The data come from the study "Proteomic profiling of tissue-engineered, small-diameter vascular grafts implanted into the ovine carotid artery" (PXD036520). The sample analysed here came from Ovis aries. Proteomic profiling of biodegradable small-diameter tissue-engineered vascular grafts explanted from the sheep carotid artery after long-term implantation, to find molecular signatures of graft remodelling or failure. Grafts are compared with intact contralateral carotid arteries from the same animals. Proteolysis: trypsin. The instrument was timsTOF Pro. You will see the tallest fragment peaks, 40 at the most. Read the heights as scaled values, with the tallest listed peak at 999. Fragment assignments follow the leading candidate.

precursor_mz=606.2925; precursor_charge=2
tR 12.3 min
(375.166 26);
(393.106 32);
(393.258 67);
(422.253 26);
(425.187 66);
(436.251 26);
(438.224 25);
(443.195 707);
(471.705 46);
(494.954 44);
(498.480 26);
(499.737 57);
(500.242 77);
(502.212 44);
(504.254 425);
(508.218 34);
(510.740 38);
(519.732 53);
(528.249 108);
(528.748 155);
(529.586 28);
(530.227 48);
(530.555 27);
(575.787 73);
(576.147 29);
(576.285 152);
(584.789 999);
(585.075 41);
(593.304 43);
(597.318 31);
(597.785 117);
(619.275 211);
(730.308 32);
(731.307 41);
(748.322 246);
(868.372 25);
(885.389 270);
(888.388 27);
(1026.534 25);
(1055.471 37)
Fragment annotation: [(504.254, "y4"), (619.275, "y5"), (748.322, "y6"), (885.389, "y7"), (443.195, "y7++"), (499.737, "y8++"), (528.249, "y9++"), (593.304, "b5"), (730.308, "y6-H2O"), (519.732, "y9-NH3++"), (597.785, "p-NH3++")]
Leading candidate: (carb)-LGIHEDSQNR (85%)
Modifications: carbamylation on the N-terminus; Formula: C48H78N18O19; Monoisotopic mass: 1210.5691 Da; Precursor mass error: +1.1 ppm